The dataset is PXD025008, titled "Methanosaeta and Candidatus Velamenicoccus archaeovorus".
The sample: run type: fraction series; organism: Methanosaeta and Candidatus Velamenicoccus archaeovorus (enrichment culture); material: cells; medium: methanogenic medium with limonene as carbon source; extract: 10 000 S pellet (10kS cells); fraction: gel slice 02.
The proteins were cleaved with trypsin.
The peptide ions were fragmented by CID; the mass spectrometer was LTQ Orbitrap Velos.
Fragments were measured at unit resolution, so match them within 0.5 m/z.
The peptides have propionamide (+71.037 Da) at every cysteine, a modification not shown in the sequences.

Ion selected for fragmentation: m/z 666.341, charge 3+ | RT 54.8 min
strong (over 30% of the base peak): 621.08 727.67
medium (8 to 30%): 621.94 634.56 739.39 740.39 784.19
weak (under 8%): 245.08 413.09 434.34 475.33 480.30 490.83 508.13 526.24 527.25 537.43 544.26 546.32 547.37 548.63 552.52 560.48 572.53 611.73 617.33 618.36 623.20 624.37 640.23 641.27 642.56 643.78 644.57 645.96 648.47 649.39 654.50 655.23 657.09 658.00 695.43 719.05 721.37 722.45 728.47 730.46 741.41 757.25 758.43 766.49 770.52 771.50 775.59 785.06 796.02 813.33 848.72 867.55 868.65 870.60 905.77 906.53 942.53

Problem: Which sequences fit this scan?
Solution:
* EGDELNVPYIHIAAATQR (prob. 99%)

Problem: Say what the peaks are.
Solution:
b4-H2O 413.09
y8^2+ 434.34
b5-H2O 526.24
b5-H2O iso1 527.25
y5 546.32
y5 iso1 547.37
y10^2+ 572.53
y6 617.33
y6 iso1 618.36
y11^2+ 621.08
b11^2+ 634.56
b6-H2O 640.23
y13^2+ 727.67
y7 730.46
b7-H2O 739.39
b7-H2O iso1 740.39
b7 757.25
b7 iso1 758.43
y14^2+ 784.19
y8 867.55
y8 iso1 868.65

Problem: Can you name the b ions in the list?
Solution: b7 and b11.

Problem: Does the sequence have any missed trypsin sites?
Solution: No site was missed.